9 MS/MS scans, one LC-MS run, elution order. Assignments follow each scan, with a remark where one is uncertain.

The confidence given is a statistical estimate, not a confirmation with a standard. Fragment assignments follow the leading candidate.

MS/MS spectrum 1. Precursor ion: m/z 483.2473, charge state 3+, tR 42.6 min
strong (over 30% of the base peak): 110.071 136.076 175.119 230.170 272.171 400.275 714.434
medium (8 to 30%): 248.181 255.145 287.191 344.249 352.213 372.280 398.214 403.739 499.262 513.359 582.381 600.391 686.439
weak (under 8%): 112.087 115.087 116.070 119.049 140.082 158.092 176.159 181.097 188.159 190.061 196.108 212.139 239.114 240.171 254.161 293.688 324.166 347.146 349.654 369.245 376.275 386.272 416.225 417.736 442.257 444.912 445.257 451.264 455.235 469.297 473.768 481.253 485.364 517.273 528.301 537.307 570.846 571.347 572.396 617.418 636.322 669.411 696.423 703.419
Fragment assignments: 175.119 [y1+ +R] | 272.171 [y2+ +P] | 287.191 [b1+ +[+229.1629]-G] | 400.275 [b2+ +L] | 513.359 [b3+ +L] | 600.391 [b4+ +S] | 714.434 [b5+ +N] | 158.092 [y1-NH3+] | 254.161 [y2-H2O+] | 255.145 [y2-NH3+] | 398.214 [y4-H3PO4+] | 499.262 [y5-H3PO4+] | 636.322 [y6-H3PO4+] | 582.381 [b4-H2O+] | 696.423 [b5-H2O+] | 417.736 [b6-NH3++] | 372.280 [a2+] | 485.364 [a3+] | 572.396 [a4+] | 686.439 [a5+] | 239.114 [int(HT)] | 110.071 [imm H] | 112.087 [imm R-NH3] | 230.170 [whole tag]
Possible peptides:
- [+229.1629]-GLLSNHTGS[+79.9663]PR | 85%
- [+229.1629]-GLLSNHT[+79.9663]GSPR | 15%
Positional isomers that this scan does not fully resolve.
Elemental formula: C55[13C]4H100N18[15N]O21P; Bond coverage: 7 of 10; Species: Homo sapiens; Order not fixed by the main ion series: H6-S9

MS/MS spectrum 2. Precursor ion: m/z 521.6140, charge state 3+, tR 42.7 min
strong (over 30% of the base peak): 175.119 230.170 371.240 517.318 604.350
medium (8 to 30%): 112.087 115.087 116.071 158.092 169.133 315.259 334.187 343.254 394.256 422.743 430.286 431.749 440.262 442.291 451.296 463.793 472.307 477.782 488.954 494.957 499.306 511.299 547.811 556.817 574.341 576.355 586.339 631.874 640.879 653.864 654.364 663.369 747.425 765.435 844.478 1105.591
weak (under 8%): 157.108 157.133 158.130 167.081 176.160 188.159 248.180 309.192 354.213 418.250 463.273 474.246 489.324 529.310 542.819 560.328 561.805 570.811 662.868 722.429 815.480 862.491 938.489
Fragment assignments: 175.119 [y1+ +R] | 371.240 [y3+ +PV] | 343.254 [b1+ +[+229.1629]-L] | 430.286 [b2+ +S] | 517.318 [b3+ +S] | 604.350 [b4+ +S] | 477.782 [b7++ +PPR] | 157.108 [y1-H2O+] | 158.092 [y1-NH3+] | 354.213 [y3-NH3+] | 440.262 [y4-H3PO4+] | 511.299 [y5-H3PO4+] | 561.805 [y11-H3PO4++] | 499.306 [b3-H2O+] | 586.339 [b4-H2O+] | 547.811 [b9-H3PO4++] | 315.259 [a1+] | 489.324 [a3+] | 576.355 [a4+] | 488.954 [prec-H3PO4+++] | 112.087 [imm R-NH3] | 230.170 [whole tag]
Possible peptides:
- [+229.1629]-LSSSPPRAS[+79.9663]PVR | 75%
- [+229.1629]-LSSS[+79.9663]PPRASPVR | 20%
Positional isomers that this scan does not fully resolve.
Species: Homo sapiens

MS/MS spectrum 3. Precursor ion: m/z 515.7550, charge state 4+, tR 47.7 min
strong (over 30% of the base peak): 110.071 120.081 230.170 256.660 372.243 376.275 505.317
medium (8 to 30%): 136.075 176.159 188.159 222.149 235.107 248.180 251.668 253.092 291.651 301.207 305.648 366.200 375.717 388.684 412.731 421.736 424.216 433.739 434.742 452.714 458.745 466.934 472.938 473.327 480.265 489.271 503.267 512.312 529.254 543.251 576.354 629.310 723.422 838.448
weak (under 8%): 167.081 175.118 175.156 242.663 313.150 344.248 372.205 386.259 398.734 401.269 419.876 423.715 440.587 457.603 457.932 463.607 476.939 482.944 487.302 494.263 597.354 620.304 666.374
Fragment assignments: 376.275 [y1+ +K[+229.1629]] | 505.317 [y2+ +E] | 576.354 [y3+ +A] | 723.422 [y4+ +F] | 838.448 [y5+ +D] | 222.149 [b2++ +[+229.1629]-GR] | 305.648 [b3++ +S[+79.9663]] | 543.251 [b7++] | 487.302 [y2-H2O+] | 512.312 [b3-H3PO4+] | 256.660 [b3-H3PO4++] | 388.684 [b5-H2O++] | 412.731 [b6-H3PO4++] | 452.714 [b6-H2O++] | 494.263 [b7-H3PO4++] | 620.304 [b9-H3PO4++] | 253.092 [int(HD)] | 313.150 [int(PSQ)] | 110.071 [imm H] | 120.081 [imm F] | 136.075 [imm Y] | 230.170 [whole tag]
Possible peptides:
- [+229.1629]-GRS[+79.9663]PSQYHDFAEK[+229.1629] | 99%
Elemental formula: C82[13C]8H137N22[15N]2O29P; Bond coverage: 8 of 12; Species: Homo sapiens; Order not fixed by the main ion series: G1-R2, P4-Y7

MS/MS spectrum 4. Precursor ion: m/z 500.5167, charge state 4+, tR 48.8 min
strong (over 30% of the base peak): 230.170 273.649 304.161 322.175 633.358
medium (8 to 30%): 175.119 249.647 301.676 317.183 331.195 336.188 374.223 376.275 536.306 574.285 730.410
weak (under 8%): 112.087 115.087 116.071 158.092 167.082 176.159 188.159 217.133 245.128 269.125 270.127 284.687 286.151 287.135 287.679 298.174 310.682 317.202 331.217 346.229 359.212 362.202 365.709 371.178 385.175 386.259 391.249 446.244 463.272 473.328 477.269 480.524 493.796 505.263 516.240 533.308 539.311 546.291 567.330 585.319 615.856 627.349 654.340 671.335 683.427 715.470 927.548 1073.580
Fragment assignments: 175.119 [y1+ +R] | 304.161 [y2+ +E] | 516.240 [y4+ +PD] | 493.796 [y6++ +LK[+229.1629]] | 567.330 [y7++ +F] | 615.856 [y8++ +P] | 359.212 [b1+ +[+229.1629]-E] | 446.244 [b2+ +S] | 301.676 [b3++ +R] | 385.175 [b4++ +S[+79.9663]] | 158.092 [y1-NH3+] | 286.151 [y2-H2O+] | 287.135 [y2-NH3+] | 585.319 [b3-NH3+] | 336.188 [b4-H3PO4++] | 331.217 [a1+] | 683.427 [int(LK[+229.1629]PD)] | 715.470 [int(PFLK[+229.1629])] | 927.548 [int(PFLK[+229.1629]PD)] | 112.087 [imm R-NH3] | 230.170 [whole tag]
Possible peptides:
- [+229.1629]-ESRS[+79.9663]PFLK[+229.1629]PDER | 99%
Elemental formula: C79[13C]8H142N21[15N]2O28P; Bond coverage: 9 of 11; Species: Homo sapiens; Order not fixed by the main ion series: L7-K8, P9-D10

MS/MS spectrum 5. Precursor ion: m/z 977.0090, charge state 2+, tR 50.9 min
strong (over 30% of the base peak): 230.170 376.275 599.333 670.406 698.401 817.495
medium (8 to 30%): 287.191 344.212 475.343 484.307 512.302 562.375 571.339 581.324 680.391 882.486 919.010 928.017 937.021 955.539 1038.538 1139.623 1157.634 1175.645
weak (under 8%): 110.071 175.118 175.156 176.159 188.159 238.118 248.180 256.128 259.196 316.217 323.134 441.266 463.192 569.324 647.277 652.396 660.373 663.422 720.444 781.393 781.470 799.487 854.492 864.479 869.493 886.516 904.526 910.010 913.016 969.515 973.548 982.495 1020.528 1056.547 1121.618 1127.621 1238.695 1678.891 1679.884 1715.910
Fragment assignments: 376.275 [y1+ +K[+229.1629]] | 475.343 [y2+ +V] | 562.375 [y3+ +S] | 663.422 [y4+ +T] | 720.444 [y5+ +G] | 817.495 [y6+ +P] | 287.191 [b1+ +[+229.1629]-G] | 344.212 [b2+ +G] | 441.266 [b3+ +P] | 512.302 [b4+ +A] | 599.333 [b5+ +S] | 698.401 [b6+ +V] | 882.486 [b8+ +PS] | 969.515 [b9+ +S] | 799.487 [y6-H2O+] | 886.516 [y7-H3PO4+] | 973.548 [y8-H3PO4+] | 1157.634 [y10-H3PO4+] | 581.324 [b5-H2O+] | 680.391 [b6-H2O+] | 864.479 [b8-H2O+] | 1038.538 [b10-H3PO4+] | 259.196 [a1+] | 316.217 [a2+] | 484.307 [a4+] | 571.339 [a5+] | 670.406 [a6+] | 854.492 [a8+] | 928.017 [prec-H3PO4++] | 238.118 [int(PAS-H2O)] | 256.128 [int(PAS)] | 230.170 [whole tag]
Possible peptides:
- [+229.1629]-GGPASVPSSS[+79.9663]PGTSVK[+229.1629] | 95%
Elemental formula: C75[13C]8H140N19[15N]2O30P; Bond coverage: 14 of 15; Species: Homo sapiens; Order not fixed by the main ion series: P7-S8

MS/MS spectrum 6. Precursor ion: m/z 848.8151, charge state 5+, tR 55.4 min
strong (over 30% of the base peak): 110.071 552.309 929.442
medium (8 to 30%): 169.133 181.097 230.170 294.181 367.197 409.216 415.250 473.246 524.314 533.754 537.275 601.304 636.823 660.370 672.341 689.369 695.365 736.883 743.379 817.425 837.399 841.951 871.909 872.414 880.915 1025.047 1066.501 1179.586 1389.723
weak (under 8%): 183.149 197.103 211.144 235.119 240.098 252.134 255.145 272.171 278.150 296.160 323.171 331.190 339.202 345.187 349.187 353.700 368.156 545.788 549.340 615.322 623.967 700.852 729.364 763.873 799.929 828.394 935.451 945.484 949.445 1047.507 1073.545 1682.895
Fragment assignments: 272.171 [y2+ +PR] | 615.322 [y5+ +SQQ] | 743.379 [y7+ +GA] | 872.414 [y8+ +E] | 929.442 [y9+ +G] | 1066.501 [y10+ +H] | 533.754 [y10++] | 1179.586 [y11+ +L] | 1389.723 [y13+ +PL] | 695.365 [y13++] | 415.250 [b2+ +[+229.1629]-GQ] | 552.309 [b3+ +H] | 689.369 [b4+ +H] | 345.187 [b4++] | 817.425 [b5+ +Q] | 409.216 [b5++] | 945.484 [b6+ +Q] | 473.246 [b6++] | 1073.545 [b7+ +Q] | 537.275 [b7++] | 601.304 [b8++ +Q] | 636.823 [b9++ +A] | 672.341 [b10++ +A] | 700.852 [b11++ +G] | 729.364 [b12++ +G] | 837.399 [b14++ +SE] | 880.915 [b15++ +S] | 949.445 [b16++ +H] | 1047.507 [b18++ +PV] | 255.145 [y2-NH3+] | 736.883 [y14-H3PO4++] | 1682.895 [y16-H3PO4+] | 841.951 [y16-H3PO4++] | 1025.047 [y20-H3PO4++] | 763.873 [b13-H2O++] | 828.394 [b14-H2O++] | 871.909 [b15-H2O++] | 524.314 [a3+] | 183.149 [int(PL-CO)] | 211.144 [int(PL)] | 235.119 [int(HP)] | 278.150 [int(PPT-H2O)] | 294.181 [int(PVP)] | 296.160 [int(PPT)] | 367.197 [int(PPTA)] | 110.071 [imm H] | 230.170 [whole tag]
Possible peptides:
- [+229.1629]-GQHHQQQQAAGGSESHPVPPTAPLT[+79.9663]PLLHGEGASQQPR | 99%
Elemental formula: C175[13C]4H281N57[15N]O60P; Bond coverage: 23 of 37; Species: Homo sapiens; Order not fixed by the main ion series: G1-Q2, S13-E14, P17-V18, P19-T25, P26-L27, G32-A33, S34-Q36, P37-R38

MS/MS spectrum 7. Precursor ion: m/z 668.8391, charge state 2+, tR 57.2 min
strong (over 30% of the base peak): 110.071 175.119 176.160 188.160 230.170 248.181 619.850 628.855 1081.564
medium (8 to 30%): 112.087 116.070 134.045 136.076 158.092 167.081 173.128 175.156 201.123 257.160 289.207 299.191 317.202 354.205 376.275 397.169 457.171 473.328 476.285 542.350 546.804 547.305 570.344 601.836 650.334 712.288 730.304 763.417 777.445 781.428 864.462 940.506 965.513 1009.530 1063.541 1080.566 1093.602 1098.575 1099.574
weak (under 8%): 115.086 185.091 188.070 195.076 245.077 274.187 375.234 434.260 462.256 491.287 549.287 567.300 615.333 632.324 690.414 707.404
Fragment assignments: 175.119 [y1+ +R] | 274.187 [y2+ +V] | 375.234 [y3+ +T] | 476.285 [y4+ +T] | 690.414 [y6+ +TL] | 777.445 [y7+ +S] | 940.506 [y8+ +Y] | 397.169 [b1+ +[+229.1629]-S[+79.9663]] | 158.092 [y1-NH3+] | 257.160 [y2-NH3+] | 462.256 [b2-H3PO4+] | 549.287 [b3-H3PO4+] | 650.334 [b4-H3PO4+] | 730.304 [b4-H2O+] | 763.417 [b5-H3PO4+] | 864.462 [b6-H3PO4+] | 965.513 [b7-H3PO4+] | 619.850 [prec-H3PO4++] | 112.087 [imm R-NH3] | 136.076 [imm Y] | 230.170 [whole tag]
Possible peptides:
- [+229.1629]-S[+79.9663]YSTLTTVR | 99%
Elemental formula: C52[13C]4H95N13[15N]O21P; Bond coverage: 7 of 8; Species: Homo sapiens; Order not fixed by the main ion series: T4-L5

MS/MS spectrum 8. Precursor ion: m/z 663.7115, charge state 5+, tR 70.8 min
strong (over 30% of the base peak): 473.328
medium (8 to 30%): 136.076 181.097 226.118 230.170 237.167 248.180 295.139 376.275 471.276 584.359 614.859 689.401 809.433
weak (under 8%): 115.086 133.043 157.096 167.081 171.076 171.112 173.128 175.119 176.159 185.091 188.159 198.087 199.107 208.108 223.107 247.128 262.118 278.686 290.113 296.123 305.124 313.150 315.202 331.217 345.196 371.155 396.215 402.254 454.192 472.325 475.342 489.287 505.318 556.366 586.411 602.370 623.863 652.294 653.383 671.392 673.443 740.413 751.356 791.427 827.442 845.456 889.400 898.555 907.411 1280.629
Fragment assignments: 376.275 [y1+ +K[+229.1629]] | 473.328 [y2+ +P] | 237.167 [y2++] | 586.411 [y3+ +L] | 673.443 [y4+ +S] | 898.555 [y6+ +PQ] | 331.217 [b1+ +[+229.1629]-T] | 402.254 [b2+ +A] | 489.287 [b3+ +S] | 602.370 [b4+ +I] | 689.401 [b5+ +S] | 471.276 [b3-H2O+] | 584.359 [b4-H2O+] | 671.392 [b5-H2O+] | 845.456 [b7-H3PO4+] | 157.096 [int(VG)] | 167.081 [int(PS-H2O)] | 171.112 [int(PT-CO)] | 181.097 [int(PT-H2O)] | 185.091 [int(PS)] | 199.107 [int(PT)] | 226.118 [int(PQ)] | 295.139 [int(PQS-H2O)] | 313.150 [int(PQS)] | 371.155 [int(PSEG)] | 133.043 [imm C(cam)] | 136.076 [imm Y] | 230.170 [whole tag]
Possible peptides:
- [+229.1629]-TASISSS[+79.9663]PSEGT[+79.9663]PTVGSYGC[+57.0215]TPQSLPK[+229.1629] | 20%
- [+229.1629]-TASISSS[+79.9663]PSEGTPTVGSYGC[+57.0215]T[+79.9663]PQSLPK[+229.1629] | 15%
- [+229.1629]-TASISS[+79.9663]SPSEGT[+79.9663]PTVGSYGC[+57.0215]TPQSLPK[+229.1629] | 10%
- [+229.1629]-TASISS[+79.9663]SPSEGTPTVGSYGC[+57.0215]T[+79.9663]PQSLPK[+229.1629] | 5%
- other | 50%
Positional isomers that this scan does not fully resolve.

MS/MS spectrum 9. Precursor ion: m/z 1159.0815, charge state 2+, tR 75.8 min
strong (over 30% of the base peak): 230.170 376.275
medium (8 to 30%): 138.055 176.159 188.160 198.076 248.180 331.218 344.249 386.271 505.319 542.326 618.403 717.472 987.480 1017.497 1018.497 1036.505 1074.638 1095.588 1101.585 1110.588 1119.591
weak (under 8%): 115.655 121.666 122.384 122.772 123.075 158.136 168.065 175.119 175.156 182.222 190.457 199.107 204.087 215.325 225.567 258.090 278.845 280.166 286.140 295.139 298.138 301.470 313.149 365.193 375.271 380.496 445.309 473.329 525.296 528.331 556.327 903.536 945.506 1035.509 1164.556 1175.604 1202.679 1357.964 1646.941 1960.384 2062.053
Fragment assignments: 376.275 [y1+ +K[+229.1629]] | 505.319 [y2+ +E] | 618.403 [y3+ +L] | 717.472 [y4+ +V] | 903.536 [y6+ +GE] | 1202.679 [y9+ +EGI] | 386.271 [b1+ +[+229.1629]-R] | 542.326 [b3-H3PO4+] | 1017.497 [b7-H3PO4+] | 445.309 [a2+] | 286.140 [int(GEV)] | 230.170 [whole tag] | 1018.497 [b7-H3PO4+ iso1]
Possible peptides:
- [+229.1629]-RSS[+79.9663]WSSDEGIGEVLEK[+229.1629] | 35%
- [+229.1629]-RSSWSS[+79.9663]DEGIGEVLEK[+229.1629] | 30%
- [+229.1629]-RSSWS[+79.9663]SDEGIGEVLEK[+229.1629] | 20%
- [+229.1629]-RS[+79.9663]SWSSDEGIGEVLEK[+229.1629] | 15%
Positional isomers that this scan does not fully resolve.
Species: Homo sapiens

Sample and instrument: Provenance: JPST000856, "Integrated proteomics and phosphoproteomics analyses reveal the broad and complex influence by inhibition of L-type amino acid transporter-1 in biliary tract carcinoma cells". The sample under study is from Homo sapiens. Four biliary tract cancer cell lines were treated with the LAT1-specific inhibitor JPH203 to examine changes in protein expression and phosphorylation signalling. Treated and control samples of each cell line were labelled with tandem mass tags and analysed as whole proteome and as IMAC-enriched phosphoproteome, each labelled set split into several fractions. Sample conditions: strain: KKU-213; material: biliary tract cancer cells; extract: IMAC phosphopeptide enrichment. Proteolysis was carried out with trypsin. Instrument used: Q Exactive.